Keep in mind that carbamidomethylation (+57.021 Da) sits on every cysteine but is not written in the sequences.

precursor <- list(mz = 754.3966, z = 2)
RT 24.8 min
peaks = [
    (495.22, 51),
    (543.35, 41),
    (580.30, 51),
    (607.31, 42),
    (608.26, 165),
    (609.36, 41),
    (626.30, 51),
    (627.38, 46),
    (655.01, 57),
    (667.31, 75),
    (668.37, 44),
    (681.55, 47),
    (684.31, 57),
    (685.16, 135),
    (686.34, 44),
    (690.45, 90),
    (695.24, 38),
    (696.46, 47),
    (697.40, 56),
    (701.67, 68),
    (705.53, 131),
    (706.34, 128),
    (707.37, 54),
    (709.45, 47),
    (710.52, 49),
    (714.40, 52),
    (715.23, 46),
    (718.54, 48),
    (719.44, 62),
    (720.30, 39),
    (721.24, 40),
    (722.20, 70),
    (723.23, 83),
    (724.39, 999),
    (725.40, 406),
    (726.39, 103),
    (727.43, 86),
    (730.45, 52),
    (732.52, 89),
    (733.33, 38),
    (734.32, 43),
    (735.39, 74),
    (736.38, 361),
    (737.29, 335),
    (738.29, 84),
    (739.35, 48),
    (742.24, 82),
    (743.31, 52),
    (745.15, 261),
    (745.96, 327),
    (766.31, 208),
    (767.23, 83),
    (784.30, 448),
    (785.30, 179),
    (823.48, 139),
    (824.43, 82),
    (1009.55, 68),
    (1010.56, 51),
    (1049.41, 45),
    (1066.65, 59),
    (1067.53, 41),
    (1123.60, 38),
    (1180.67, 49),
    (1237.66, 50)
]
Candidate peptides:
  AGAAGGGGGEVPPAQLAK, probability 99%
Modifications: none | Formula: C64H106N20O22 | Measured neutral mass: 1506.779 Da | Order not shown by the fragments: A1-G2, G9-E10, P12-A14, Q15-K18
Fragment ions: b10-H2O at 667.31, b10 at 685.16, b10 isotope at 686.34, y16++ at 690.45, y7 at 724.39, y7 isotope at 725.40, precursor-H2O++ at 745.15, b11-H2O at 766.31, b11-H2O isotope at 767.23, b11 at 784.30, b11 isotope at 785.30, y8 at 823.48, y8 isotope at 824.43, y10 at 1009.55, y10 isotope at 1010.56, b14 at 1049.41, y11 at 1066.65, y11 isotope at 1067.53, y12 at 1123.60, y13 at 1180.67, y14 at 1237.66

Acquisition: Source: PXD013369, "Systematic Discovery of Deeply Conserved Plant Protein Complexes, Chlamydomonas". Taxonomy: Chlamydomonas reinhardtii. The proteins were cleaved with trypsin. The spectra were recorded with CID fragmentation. MS2 resolution: low (0.5 m/z tolerance).